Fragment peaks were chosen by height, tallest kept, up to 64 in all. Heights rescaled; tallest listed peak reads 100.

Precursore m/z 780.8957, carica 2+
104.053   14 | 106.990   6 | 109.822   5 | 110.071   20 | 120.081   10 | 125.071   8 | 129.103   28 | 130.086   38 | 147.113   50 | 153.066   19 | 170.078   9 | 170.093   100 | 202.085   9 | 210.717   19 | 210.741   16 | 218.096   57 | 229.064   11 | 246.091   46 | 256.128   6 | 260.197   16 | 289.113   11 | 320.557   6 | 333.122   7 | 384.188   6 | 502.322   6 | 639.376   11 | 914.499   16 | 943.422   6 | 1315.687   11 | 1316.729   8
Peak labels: 147.113: y_1, 260.197: y_2, 502.322: y_4, 639.376: y_5, 914.499: y_7, 1315.687: y_11, 246.091: b_2, 333.122: b_3, 129.103: y_1-H2O, 130.086: y_1-NH3, 229.064: b_2-NH3, 218.096: a_2, 289.113: internal-SNS, 104.053: M immonium, 110.071: H immonium, 120.081: F immonium
Plausible peptides: {"NMSNSLFQHELIK": "99%"}
From protein: Large ribosomal subunit protein bL17 (rplQ, Q0K646); Position in protein: 23-35; Precursor neutral mass: 1559.777 Da; Stretches of unproven order: N1-M2, N4-L6, F7-Q8, E10-L11

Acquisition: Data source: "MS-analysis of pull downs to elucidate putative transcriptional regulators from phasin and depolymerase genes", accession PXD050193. The biological source of the sample is Cupriavidus necator H16. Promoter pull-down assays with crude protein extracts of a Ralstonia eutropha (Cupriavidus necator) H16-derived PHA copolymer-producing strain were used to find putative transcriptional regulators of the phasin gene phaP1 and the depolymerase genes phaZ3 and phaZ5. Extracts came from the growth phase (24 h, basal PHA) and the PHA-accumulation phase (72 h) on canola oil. Sample details: strain: Re2058/pCB113 (derived from H16); material: promoter pull-down eluate from crude protein extract; medium: mineral salts medium with canola oil and urea; treatment: promoter DNA pull-down. Proteins were subjected to digestion with trypsin. The experiment used Q Exactive HF as its mass spectrometer. Processing: isotope clusters collapsed and converted to charge 1; other peaks left as measured.